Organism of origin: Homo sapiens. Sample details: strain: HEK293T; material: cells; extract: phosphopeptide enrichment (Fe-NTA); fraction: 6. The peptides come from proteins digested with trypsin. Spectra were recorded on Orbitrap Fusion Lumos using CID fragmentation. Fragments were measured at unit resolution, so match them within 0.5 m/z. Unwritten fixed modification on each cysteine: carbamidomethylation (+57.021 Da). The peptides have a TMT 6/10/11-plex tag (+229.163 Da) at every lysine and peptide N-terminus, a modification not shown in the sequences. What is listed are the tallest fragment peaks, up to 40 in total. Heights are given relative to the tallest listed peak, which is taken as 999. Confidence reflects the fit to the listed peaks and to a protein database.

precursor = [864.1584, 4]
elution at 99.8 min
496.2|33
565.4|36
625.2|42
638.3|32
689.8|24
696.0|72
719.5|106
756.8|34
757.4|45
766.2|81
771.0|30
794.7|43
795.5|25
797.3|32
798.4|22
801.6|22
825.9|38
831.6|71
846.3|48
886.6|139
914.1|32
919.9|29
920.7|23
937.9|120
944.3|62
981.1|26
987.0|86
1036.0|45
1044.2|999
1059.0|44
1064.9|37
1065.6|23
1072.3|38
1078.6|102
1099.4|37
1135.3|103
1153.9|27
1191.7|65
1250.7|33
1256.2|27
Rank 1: KS(+79.97)PM(+15.99)MPENAENEGDALLQFTAEFSSR
Confidence: weak
Also possible: KS(+79.97)PMM(+15.99)PENAENEGDALLQFTAEFSSR - weak
Source protein: FAS-associated factor 1 (FAF1, Q9UNN5)
Species: Homo sapiens
Assigned peaks (best match): 1135.3 is b16 2+; 1078.6 is b15 2+; 1191.7 is b17 2+; 944.3 is y8; 625.2 is y5; 1072.3 is y9; 496.2 is y4; 797.3 is y7